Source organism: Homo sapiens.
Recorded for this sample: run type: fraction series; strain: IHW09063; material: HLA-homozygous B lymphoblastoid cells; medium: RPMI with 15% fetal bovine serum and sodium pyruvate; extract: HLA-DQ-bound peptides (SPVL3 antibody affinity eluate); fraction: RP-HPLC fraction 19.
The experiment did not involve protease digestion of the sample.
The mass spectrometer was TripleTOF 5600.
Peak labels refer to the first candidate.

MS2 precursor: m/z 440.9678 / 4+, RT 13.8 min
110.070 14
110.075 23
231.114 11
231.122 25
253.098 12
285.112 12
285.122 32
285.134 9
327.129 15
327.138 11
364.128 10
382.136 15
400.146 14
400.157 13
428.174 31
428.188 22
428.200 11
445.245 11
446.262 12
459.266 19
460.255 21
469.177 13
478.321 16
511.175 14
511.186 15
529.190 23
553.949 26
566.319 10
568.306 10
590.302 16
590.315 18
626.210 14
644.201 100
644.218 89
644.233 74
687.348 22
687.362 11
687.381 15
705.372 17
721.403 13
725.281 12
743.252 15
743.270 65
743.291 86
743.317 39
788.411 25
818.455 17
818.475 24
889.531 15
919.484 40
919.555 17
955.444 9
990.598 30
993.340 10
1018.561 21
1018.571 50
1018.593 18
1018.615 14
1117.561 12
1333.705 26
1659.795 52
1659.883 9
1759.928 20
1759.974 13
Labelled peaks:
- 285.122: y2
- 400.146: y3
- 529.190: y4
- 644.218: y5
- 743.291: y6
- 955.444: y8
- 1333.705: y11
- 445.245: y11³⁺
- 1659.795: y14
- 553.949: y14³⁺
- 428.174: b4
- 919.484: b8
- 460.255: b8²⁺
- 1018.571: b9
- 382.136: y3-H2O
- 511.175: y4-H2O
- 626.210: y5-H2O
- 725.281: y6-H2O
- 788.411: b7-H2O
- 253.098: int DH
- 327.129: int PND
- 478.321: int KHLV
- 568.306: int PNDLK
- 705.372: int PNDLKH
- 110.070: imm H
Peptide call: TPNDLKHLVVDEDHE, 0.99
Modifications: none
Elemental formula: C75H117N21O28
Calculated mass: 1759.8377 Da
Mass error: +2.5 ppm
Share of listed intensity explained: 45%
Cleavages seen: 9 of 14
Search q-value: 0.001
Protein match: Carbohydrate sulfotransferase 11 (CHST11, Q9NPF2)
Position in protein: 103-117
Protein's organism: Homo sapiens
Precursor neutral mass: 1759.842 Da
Order not shown by the fragments: P2-D4, L5-H7, H14-E15